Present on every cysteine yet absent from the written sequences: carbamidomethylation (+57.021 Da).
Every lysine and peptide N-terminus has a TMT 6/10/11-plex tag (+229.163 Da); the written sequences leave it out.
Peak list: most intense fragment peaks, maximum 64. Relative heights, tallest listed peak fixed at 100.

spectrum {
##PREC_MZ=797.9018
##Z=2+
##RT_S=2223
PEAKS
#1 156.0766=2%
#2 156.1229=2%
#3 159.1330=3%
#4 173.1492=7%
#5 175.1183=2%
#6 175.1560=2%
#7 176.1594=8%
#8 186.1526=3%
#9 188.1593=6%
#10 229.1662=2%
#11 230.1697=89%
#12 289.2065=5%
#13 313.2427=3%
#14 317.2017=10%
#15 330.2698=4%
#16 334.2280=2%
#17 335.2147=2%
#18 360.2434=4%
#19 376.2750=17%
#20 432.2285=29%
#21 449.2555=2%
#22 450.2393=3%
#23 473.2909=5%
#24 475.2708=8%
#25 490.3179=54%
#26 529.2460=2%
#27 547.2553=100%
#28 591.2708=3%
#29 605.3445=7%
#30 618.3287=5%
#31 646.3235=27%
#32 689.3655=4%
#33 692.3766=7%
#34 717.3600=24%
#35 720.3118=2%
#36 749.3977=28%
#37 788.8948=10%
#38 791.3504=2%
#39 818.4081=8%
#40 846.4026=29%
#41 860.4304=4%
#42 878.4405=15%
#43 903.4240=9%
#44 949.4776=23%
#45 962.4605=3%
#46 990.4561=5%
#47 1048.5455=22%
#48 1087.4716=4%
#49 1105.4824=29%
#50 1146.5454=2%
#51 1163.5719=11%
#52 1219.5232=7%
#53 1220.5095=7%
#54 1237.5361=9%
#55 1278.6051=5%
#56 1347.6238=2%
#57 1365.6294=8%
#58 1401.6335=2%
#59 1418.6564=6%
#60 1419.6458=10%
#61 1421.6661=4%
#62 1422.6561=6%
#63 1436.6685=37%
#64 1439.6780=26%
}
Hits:
1. SDDVAEGSDNK (high)
Mods: only the fixed ones
Chemical formula: C59[13C]8H109N15[15N]2O27
Mass error: +0.2 ppm
Share of listed intensity explained: 76%
Bond coverage: 10 of 10
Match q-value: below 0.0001
Source protein: Protein nemuri (nur, Q8IP68)
Location: 75-85
Precursor neutral mass: 1593.789 Da
Explained peaks:
* 230.1697 = intact tag
* 289.2065 = a1+
* 317.2017 = b1+
* 376.2750 = y1+
* 432.2285 = b2+
* 473.2909 = y2-NH3+
* 490.3179 = y2+
* 529.2460 = b3-H2O+
* 547.2553 = b3+
* 605.3445 = y3+
* 618.3287 = a4+
* 646.3235 = b4+
* 689.3655 = a5+
* 692.3766 = y4+
* 717.3600 = b5+
* 749.3977 = y5+
* 788.8948 = prec-H2O++
* 818.4081 = a6+
* 846.4026 = b6+
* 860.4304 = y6-H2O+
* 878.4405 = y6+
* 903.4240 = b7+
* 949.4776 = y7+
* 962.4605 = a8+
* 990.4561 = b8+
* 1048.5455 = y8+
* 1087.4716 = b9-H2O+
* 1105.4824 = b9+
* 1146.5454 = y9-NH3+
* 1163.5719 = y9+
* 1219.5232 = b10+
* 1278.6051 = y10+

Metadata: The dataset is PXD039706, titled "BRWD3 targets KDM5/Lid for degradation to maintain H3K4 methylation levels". Sample: Drosophila melanogaster. The sample: material: embryos; time: 18-24 h after egg laying; extract: anti-HA immunoprecipitation; mixed conditions: BRWD3-HA IP and Oregon-R control IP, 3 replicates each. Digestion: trypsin. Note that the data were acquired on Orbitrap Fusion with HCD fragmentation.